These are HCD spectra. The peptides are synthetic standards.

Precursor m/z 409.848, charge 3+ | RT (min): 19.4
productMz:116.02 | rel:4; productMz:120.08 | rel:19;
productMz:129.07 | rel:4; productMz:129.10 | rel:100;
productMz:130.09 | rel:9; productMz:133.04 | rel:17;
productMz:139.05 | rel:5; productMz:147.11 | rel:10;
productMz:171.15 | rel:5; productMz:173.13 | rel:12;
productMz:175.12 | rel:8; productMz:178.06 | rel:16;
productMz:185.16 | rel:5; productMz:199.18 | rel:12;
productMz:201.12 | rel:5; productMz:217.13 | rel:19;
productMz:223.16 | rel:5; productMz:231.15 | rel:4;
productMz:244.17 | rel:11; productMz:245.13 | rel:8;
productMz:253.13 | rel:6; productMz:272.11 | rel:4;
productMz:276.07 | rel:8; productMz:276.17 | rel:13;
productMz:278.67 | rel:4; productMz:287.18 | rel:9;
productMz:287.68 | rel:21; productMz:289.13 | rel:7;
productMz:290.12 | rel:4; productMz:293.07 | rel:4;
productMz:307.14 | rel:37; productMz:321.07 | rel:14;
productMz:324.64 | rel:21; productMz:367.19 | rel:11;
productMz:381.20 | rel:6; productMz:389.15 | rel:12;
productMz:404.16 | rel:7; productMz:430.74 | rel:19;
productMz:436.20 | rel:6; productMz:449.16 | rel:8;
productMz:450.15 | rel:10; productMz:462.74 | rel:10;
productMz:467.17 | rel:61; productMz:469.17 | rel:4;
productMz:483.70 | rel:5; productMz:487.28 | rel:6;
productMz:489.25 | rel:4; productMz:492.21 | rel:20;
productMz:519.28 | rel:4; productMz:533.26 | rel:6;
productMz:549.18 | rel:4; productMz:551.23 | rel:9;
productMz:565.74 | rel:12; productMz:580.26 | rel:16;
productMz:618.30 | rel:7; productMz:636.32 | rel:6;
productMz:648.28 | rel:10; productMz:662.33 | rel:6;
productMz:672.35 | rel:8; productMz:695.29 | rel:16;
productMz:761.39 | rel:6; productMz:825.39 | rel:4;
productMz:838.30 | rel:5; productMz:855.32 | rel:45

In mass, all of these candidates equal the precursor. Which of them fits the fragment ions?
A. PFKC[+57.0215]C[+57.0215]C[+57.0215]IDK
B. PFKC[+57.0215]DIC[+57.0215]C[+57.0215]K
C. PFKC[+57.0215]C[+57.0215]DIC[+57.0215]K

The answer is B. Tally of matched b and y ions: 8 for A, 12 for B and 8 for C.

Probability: 0.99
Peak assignments: 120.08 -> imm F, 129.10 -> y1-H2O, 130.09 -> y1-NH3, 133.04 -> imm C(cam), 147.11 -> y1, 217.13 -> a2, 245.13 -> b2, 276.07 -> int(C[+57.0215]D), 276.17 -> int(FK), 290.12 -> y2-NH3, 293.07 -> int(C[+57.0215]C[+57.0215]-CO), 307.14 -> y2, 321.07 -> int(C[+57.0215]C[+57.0215]), 324.64 -> b5^2, 389.15 -> int(C[+57.0215]DI), 404.16 -> int(KC[+57.0215]D), 436.20 -> int(FKC[+57.0215]), 449.16 -> y3-H2O, 450.15 -> y3-NH3, 467.17 -> y3, 483.70 -> y7-NH3^2, 492.21 -> y7^2, 533.26 -> b4, 549.18 -> int(C[+57.0215]DIC[+57.0215]), 551.23 -> int(FKC[+57.0215]D), 565.74 -> y8^2, 580.26 -> y4, 648.28 -> b5, 695.29 -> y5, 855.32 -> y6